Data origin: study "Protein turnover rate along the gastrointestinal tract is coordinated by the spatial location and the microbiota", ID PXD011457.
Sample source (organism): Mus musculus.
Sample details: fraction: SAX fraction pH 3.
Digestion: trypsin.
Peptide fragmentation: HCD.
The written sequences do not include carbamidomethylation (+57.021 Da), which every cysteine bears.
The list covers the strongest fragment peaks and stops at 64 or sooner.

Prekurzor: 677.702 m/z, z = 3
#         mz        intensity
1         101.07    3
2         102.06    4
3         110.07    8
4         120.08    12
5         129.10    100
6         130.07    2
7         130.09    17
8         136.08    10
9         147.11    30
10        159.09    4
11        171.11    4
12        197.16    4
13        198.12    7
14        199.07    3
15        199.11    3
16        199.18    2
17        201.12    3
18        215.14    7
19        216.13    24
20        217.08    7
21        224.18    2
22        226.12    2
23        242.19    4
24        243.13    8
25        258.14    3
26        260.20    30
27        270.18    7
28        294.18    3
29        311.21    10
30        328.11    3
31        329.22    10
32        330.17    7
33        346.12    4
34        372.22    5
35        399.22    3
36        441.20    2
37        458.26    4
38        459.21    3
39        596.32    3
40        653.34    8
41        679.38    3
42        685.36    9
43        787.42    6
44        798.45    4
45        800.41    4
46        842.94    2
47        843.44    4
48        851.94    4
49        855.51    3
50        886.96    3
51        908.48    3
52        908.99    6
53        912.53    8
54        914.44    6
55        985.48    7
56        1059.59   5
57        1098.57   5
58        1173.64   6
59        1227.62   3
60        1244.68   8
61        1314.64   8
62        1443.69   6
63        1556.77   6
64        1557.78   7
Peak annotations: y1 (147.11); y2 (260.20); y7 (855.51); y8 (912.53); y9 (1059.59); y10 (1173.64); y11 (1244.68); y12²⁺ (679.38); y15²⁺ (851.94); y16²⁺ (908.48); b2 (216.13); b3 (329.22); b4 (458.26); b7 (787.42); y1-H2O (129.10); y1-NH3 (130.09); y2-H2O (242.19); y15-H2O²⁺ (842.94); b2-H2O (198.12); b2-NH3 (199.11); b3-H2O (311.21); internal-ESE-H2O (328.11); internal-LES (330.17); internal-ESE (346.12); internal-LESE (459.21); internal-PRIND (596.32); imm. E (102.06); imm. F (120.08); y15-H2O²⁺ isotope (843.44); y16²⁺ isotope (908.99)
Leading candidate: SKLESELANFGPRINDIK (99%)
Modifications: none; Chemical formula: C89H147N25O29; Calculated mass: 2030.0797 Da; Explained intensity: 66%; Cleavages seen: 11 of 17; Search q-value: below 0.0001; Residues the ladder does not order: S1-K2, S5-E6, P12-D16